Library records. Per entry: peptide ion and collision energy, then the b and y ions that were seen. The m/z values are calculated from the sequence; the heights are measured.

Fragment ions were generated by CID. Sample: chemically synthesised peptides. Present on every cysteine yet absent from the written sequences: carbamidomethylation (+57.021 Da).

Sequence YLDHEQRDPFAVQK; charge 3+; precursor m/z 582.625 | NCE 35
223.142, 1 y4^2 | 265.124, 1 b4^2 | 275.171, 2 y2 | 277.155, 5 b2 | 345.203, 2 y6^2 |
374.240, 3 y3 | 392.182, 5 b3 | 402.716, 1 y7^2 | 445.277, 3 y4 | 471.725, 5 b7^2 |
480.767, 4 y8^2 | 529.239, 54 b8^2 | 529.241, 54 b4 | 544.796, 41 y9^2 | 577.765, 1 b9^2 |
592.345, 2 y5 | 609.317, 11 y10^2 | 651.299, 9 b10^2 | 658.283, 16 b5 | 677.847, 44 y11^2 |
686.818, 22 b11^2 | 689.398, 41 y6 | 735.360, 100 y12^2 | 736.352, 49 b12^2 | 786.342, 3 b6 |
791.902, 18 y13^2 | 800.381, 29 b13^2 | 804.425, 2 y7 | 942.443, 2 b7 | 960.526, 2 y8 |
1057.470, 3 b8 | 1088.585, 1 y9 | 1154.522, 1 b9 | 1217.627, 1 y10 | 1301.591, 1 b10 |
1372.628, 1 b11 | 1471.696, 1 b12

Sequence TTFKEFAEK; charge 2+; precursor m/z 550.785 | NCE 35
203.103, 12 b2 | 276.155, 17 y2 | 304.158, 1 b5^2 | 312.155, 1 y5^2 | 347.193, 5 y3 |
350.171, 2 b3 | 376.203, 4 y6^2 | 413.211, 1 b7^2 | 449.737, 100 y7^2 | 478.266, 5 b4 |
494.261, 28 y4 | 500.261, 33 y8^2 | 607.309, 12 b5 | 623.304, 52 y5 | 751.398, 48 y6 |
754.377, 6 b6 | 825.414, 11 b7 | 898.467, 81 y7 | 954.457, 24 b8 | 999.515, 2 y8

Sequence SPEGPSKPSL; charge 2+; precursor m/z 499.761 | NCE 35
185.092, 32 b2 | 219.134, 4 y2 | 266.160, 2 y5^2 | 314.135, 38 b3 | 316.187, 32 y3 |
342.172, 1 b7^2 | 343.198, 2 y7^2 | 371.156, 21 b4 | 390.698, 9 b8^2 | 407.719, 8 y8^2 |
434.214, 16 b9^2 | 444.282, 19 y4 | 456.245, 64 y9^2 | 468.209, 10 b5 | 531.314, 5 y5 |
555.241, 4 b6 | 628.366, 74 y6 | 683.336, 29 b7 | 685.388, 100 y7 | 780.389, 4 b8 |
814.430, 32 y8 | 867.421, 5 b9 | 911.483, 1 y9

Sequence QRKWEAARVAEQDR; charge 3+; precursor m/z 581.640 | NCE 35
175.119, 11 y1 | 274.127, 1 y4^2 | 285.167, 5 b2 | 290.146, 1 y2 | 300.174, 1 b4^2 |
309.646, 1 y5^2 | 359.180, 1 y6^2 | 400.214, 4 b6^2 | 413.262, 4 b3 | 418.204, 17 y3 |
437.230, 4 y7^2 | 472.749, 7 y8^2 | 508.268, 69 y9^2 | 513.783, 10 b8^2 | 547.247, 11 y4 |
563.317, 59 b9^2 | 572.789, 100 y10^2 | 598.836, 3 b10^2 | 599.341, 3 b4 | 618.284, 9 y5 |
663.357, 24 b11^2 | 665.829, 7 y11^2 | 717.353, 13 y6 | 727.387, 6 b12^2 | 728.384, 21 b5 |
729.876, 27 y12^2 | 784.900, 38 b13^2 | 799.421, 1 b6 | 870.458, 2 b7 | 873.454, 4 y7 |
944.491, 1 y8 | 1015.528, 1 y9 | 1026.559, 1 b8